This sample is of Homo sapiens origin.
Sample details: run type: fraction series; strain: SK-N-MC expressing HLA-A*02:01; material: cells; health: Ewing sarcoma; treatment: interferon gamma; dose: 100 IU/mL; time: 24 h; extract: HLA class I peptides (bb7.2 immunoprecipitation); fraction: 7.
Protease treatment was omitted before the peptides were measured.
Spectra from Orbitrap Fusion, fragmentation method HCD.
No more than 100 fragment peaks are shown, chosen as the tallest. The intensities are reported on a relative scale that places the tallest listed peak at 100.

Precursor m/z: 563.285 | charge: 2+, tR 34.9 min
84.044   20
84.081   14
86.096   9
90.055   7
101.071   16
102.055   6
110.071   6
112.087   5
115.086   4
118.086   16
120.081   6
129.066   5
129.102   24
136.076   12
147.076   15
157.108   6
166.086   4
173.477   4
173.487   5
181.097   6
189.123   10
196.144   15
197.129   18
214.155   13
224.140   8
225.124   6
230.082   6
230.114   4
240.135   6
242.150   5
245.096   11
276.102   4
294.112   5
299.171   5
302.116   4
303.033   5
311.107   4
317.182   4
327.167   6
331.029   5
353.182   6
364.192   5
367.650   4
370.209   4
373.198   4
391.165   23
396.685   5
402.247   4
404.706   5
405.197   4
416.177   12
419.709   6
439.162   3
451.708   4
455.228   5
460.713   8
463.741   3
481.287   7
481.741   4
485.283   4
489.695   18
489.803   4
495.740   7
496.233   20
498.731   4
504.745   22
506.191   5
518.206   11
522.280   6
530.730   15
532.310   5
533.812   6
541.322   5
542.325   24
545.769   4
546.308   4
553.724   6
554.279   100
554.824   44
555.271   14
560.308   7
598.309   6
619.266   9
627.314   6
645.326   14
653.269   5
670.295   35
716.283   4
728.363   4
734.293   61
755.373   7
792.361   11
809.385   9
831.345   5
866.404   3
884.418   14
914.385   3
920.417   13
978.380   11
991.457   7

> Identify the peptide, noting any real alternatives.
QLEKYM[Oxidation]QAV (high)

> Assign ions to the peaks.
y1 = 118.086 | y2 = 189.123 | y3 = 317.182 | y6 = 755.373 | y7 = 884.418 | b2 = 242.150 | b6 = 809.385 | b6 2+ = 405.197 | b8 2+ = 504.745 | y3-H2O = 299.171 | y7-H2O = 866.404 | b2-H2O = 224.140 | b2-NH3 = 225.124 | b3-H2O = 353.182 | b5-NH3 = 645.326 | b6-NH3 = 792.361 | b6-NH3 2+ = 396.685 | b7-NH3 = 920.417 | b7-NH3 2+ = 460.713 | b8-NH3 = 991.457 | b8-H2O 2+ = 495.740 | b8-NH3 2+ = 496.233 | a1 = 101.071 | a2 = 214.155 | precursor-H2O 2+ = 554.279 | internal YM[Oxidation]Q = 439.162 | immonium E-H2O = 84.044 | immonium K-NH3 = 84.081 | immonium L/I = 86.096 | immonium E = 102.055 | immonium Y = 136.076

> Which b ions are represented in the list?
b2, b6 and b8.

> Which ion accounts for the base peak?
m/z 554.279: precursor-H2O 2+, the whole peptide after loss of water.

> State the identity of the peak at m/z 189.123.
At m/z 189.123: y2, corresponding to the last 2 residues (AV), charge 1+.